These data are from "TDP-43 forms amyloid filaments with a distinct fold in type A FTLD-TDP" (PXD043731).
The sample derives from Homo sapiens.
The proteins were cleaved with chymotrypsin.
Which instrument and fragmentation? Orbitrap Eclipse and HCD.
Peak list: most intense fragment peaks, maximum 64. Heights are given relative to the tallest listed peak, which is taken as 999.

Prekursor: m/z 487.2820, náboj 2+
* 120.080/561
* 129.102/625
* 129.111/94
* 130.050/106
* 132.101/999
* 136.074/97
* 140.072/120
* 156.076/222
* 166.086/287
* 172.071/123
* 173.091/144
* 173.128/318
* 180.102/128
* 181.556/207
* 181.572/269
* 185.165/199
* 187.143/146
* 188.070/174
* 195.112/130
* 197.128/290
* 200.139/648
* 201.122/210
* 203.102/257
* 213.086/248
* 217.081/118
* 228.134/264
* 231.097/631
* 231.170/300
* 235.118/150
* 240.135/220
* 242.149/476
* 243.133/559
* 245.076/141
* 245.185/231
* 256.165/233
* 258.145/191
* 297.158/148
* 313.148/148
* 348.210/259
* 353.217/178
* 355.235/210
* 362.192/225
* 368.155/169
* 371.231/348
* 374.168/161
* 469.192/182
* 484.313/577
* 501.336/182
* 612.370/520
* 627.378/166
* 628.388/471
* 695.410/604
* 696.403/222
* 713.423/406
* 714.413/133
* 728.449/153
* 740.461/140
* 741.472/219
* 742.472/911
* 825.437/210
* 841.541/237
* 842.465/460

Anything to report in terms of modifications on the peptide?
None to report.

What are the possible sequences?
KELLQTEL [99%]

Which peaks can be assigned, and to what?
- 132.101: y1
- 695.410: b6-H2O
- 484.313: b4
- 243.133: y2-H2O
- 612.370: b5
- 842.465: b7
- 713.423: b6
- 371.231: b3
- 348.210: b6-H2O^2
- 362.192: y3
- 696.403: b6-NH3
- 240.135: b2-H2O
- 355.235: internal LLQ
- 825.437: b7-NH3
- 258.145: b2
- 353.217: b3-H2O

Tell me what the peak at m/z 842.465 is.
At m/z 842.465: b7, corresponding to the first 7 residues (KELLQTE), charge 1+.